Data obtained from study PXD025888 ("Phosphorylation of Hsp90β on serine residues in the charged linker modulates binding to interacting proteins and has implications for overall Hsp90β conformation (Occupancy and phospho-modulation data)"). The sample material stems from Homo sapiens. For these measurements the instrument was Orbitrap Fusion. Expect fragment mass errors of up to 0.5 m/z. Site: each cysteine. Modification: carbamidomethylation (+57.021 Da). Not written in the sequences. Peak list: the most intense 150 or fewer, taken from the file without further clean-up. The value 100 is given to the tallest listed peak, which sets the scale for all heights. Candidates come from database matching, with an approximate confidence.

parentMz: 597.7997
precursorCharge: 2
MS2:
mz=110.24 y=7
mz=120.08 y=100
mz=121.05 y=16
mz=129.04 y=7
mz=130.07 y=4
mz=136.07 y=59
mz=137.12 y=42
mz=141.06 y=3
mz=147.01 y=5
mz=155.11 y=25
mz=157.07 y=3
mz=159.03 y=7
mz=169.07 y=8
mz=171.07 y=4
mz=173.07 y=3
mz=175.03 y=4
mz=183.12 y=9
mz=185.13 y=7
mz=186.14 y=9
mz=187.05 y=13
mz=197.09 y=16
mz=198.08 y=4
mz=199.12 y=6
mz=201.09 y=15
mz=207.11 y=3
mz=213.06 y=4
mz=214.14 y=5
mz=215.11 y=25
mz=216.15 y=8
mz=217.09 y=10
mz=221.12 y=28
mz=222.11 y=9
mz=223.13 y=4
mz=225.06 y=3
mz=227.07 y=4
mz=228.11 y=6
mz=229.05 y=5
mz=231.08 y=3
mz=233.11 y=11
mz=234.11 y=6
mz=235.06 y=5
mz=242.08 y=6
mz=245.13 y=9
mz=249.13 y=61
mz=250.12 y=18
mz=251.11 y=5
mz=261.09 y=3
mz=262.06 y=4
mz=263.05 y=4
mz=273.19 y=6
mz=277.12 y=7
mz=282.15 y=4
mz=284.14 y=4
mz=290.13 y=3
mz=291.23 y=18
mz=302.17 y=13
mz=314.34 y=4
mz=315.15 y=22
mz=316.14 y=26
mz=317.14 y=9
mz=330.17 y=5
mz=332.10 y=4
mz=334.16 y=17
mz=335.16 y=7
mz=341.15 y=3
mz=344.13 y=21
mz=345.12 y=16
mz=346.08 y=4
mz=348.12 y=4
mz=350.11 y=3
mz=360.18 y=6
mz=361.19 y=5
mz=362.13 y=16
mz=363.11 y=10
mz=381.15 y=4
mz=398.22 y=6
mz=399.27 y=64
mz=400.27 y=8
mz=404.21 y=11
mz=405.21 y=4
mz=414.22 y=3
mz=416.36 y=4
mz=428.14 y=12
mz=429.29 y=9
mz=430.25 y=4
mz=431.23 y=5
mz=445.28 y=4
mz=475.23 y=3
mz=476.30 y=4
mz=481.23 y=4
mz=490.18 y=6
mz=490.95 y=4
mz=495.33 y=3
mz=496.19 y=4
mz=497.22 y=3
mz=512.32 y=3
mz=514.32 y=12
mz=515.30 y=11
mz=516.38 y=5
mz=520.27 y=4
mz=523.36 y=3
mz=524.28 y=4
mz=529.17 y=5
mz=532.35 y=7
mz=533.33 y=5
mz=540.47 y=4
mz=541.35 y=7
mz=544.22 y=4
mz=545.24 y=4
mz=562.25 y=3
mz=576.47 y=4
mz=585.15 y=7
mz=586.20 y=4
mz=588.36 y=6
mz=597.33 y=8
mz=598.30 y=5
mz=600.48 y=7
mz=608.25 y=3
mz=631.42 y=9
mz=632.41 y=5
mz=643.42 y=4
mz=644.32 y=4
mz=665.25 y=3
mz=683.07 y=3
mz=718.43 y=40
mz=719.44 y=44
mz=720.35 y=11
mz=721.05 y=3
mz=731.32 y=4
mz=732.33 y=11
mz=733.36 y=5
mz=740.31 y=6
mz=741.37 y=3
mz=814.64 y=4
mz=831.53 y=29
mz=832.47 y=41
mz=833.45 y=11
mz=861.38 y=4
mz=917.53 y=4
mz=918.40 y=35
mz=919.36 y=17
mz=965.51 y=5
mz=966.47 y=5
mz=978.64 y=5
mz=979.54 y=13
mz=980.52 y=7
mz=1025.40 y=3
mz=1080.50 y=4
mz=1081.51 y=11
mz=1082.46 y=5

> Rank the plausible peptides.
LYGEFADPFK(+8.01) (prob. 0.99)

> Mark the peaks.
155.11 y(1), 302.17 y(2), 399.27 y(3), 514.32 y(4), 732.33 y(6), 861.38 y(7), 918.40 y(8), 1081.51 y(9), 277.12 b(2), 334.16 b(3), 316.14 b(3)-H2O, 445.28 b(4)-H2O, 249.13 a(2), 120.08 imm F, 136.07 imm Y, 400.27 y(3) isotope, 733.36 y(6) isotope, 919.36 y(8) isotope, 1082.46 y(9) isotope

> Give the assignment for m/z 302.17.
The ion y(2) accounts for m/z 302.17: the last 2 residues (FK), charge 1+.

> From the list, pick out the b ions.
b2 and b3.